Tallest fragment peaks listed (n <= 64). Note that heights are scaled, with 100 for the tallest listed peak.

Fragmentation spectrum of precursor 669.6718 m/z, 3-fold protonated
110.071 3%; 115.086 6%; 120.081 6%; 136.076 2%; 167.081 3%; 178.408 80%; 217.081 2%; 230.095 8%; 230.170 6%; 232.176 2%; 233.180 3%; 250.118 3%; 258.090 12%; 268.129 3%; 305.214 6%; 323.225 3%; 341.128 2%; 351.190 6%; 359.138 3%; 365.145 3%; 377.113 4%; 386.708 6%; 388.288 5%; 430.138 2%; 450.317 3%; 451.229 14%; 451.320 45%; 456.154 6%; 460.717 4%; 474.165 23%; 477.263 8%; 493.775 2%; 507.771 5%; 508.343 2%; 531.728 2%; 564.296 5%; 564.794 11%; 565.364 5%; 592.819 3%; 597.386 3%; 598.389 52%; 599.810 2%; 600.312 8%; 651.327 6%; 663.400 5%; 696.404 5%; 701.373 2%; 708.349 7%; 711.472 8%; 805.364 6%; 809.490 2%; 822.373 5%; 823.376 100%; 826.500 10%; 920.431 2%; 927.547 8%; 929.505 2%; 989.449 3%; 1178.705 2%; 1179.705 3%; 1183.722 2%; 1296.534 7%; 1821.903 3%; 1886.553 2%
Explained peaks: y1 = 451.320, y2 = 598.389, y3 = 711.472, y4 = 826.500, y5 = 927.547, y7^2 = 592.819, b2 = 477.263, b3 = 564.296, b4 = 651.327, b5 = 708.349, b6 = 823.376, b7 = 920.431, b10 = 1296.534, b6-H2O = 805.364, int TD = 217.081, int PC(+57.02)-CO = 230.095, int PC(+57.02) = 258.090, int PC(+57.02)T-H2O = 341.128, int PC(+57.02)T = 359.138, int C(+57.02)TD = 377.113, int GDPC(+57.02) = 430.138, int DPC(+57.02)T = 474.165, imm. F = 120.081, cleaved tag = 305.214
Best candidate: (+304.21)-GDSSGDPC(+57.02)TDLFK(+304.21)
Posterior probability: 0.99
Alternative assignments: none in contention
Modified residues: a TMTpro tag on the N-terminus, carbamidomethylation on C8 and a TMTpro tag on K13
Chemical formula: C73[13C]14H137N17[15N]4O30S
Calculated mass: 2005.9912 Da
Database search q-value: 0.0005
Source protein: TP53-regulated inhibitor of apoptosis 1 (TRIAP1, O43715)
Organism: Homo sapiens

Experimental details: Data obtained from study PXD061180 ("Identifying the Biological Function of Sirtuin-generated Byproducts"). The sample was sourced from Homo sapiens. Conditions of this sample: strain: HCT116; material: cell lysate; extract: soluble fraction after 48-58 °C heat gradient; multiplexed treatments: water control, O-acetyl-ADP-ribose, ADP-ribose, nicotinamide, NAD, AMP (1 mM each). Digestion was done with trypsin. Peptides were fragmented with HCD and the spectra were recorded on Orbitrap Fusion Lumos.